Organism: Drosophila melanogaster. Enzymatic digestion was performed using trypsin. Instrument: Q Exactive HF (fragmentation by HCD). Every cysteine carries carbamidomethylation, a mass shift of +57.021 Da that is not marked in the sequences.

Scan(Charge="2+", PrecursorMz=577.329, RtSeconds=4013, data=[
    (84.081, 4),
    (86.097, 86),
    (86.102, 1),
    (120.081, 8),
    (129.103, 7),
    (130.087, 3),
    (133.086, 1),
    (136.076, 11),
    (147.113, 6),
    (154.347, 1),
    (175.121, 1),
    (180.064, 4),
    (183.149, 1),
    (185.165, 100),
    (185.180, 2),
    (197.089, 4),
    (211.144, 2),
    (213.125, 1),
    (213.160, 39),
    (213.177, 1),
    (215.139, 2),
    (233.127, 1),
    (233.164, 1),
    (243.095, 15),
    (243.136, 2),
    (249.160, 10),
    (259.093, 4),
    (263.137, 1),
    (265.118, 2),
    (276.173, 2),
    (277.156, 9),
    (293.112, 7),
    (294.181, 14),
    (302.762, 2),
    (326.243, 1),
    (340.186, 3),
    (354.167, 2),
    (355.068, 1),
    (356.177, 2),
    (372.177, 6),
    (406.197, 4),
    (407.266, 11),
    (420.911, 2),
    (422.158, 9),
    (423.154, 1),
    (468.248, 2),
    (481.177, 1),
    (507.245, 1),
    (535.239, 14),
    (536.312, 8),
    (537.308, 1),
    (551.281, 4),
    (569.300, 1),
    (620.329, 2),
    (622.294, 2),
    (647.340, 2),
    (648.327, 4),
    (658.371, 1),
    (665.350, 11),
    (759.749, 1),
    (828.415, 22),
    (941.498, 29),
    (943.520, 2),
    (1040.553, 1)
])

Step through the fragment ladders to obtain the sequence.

Neutral precursor mass: 1152.643 Da, from m/z 577.329 at charge 2+.

The y ions, taken from the C-terminus, build up from water plus a proton (19.018):
y1 147.113: +128.095 = K
y2 294.181: +147.068 = F
y3 407.266: +113.085 = L/I
y4 536.312: +129.046 = E
y5 665.350: +129.038 = E
y6 828.415: +163.065 = Y
y7 941.498: +113.083 = L/I
From the final y ion to the whole peptide (MH+): 212.15 = a gap (could be L/I + V, in either order)

Here is the b series, read from the N-terminus and starting from a proton (1.007):
b2 213.160: +212.153 = a gap (could be L/I + V, in either order)
b3 326.243: +113.083 = L/I

Together the steps give <212.153>LYEELFK, with each open stretch written as its mass. Read L as L or I.

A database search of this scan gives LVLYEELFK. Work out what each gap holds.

- LV: calculated 212.152, observed 212.153
Its calculated mass is 1152.643 Da, and the precursor gives 1152.643.

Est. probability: 0.99
Explained peaks: 84.08: K-NH3 immonium, 86.10: L/I immonium, 120.08: F immonium, 129.10: y(1)-H2O, 130.09: y(1)-NH3, 136.08: Y immonium, 147.11: y(1), 185.17: a(2), 213.16: b(2), 215.14: EL-CO internal, 243.14: EL internal, 259.09: EE internal, 265.12: YE-CO internal, 276.17: y(2)-H2O, 277.16: y(2)-NH3, 293.11: YE internal, 294.18: y(2), 326.24: b(3), 354.17: EEL-H2O internal, 372.18: EEL internal, 406.20: y(6)-NH3++, 407.27: y(3), 422.16: YEE internal, 535.24: LYEE internal, 536.31: y(4), 647.34: y(5)-H2O, 648.33: y(5)-NH3, 665.35: y(5), 828.42: y(6), 941.50: y(7)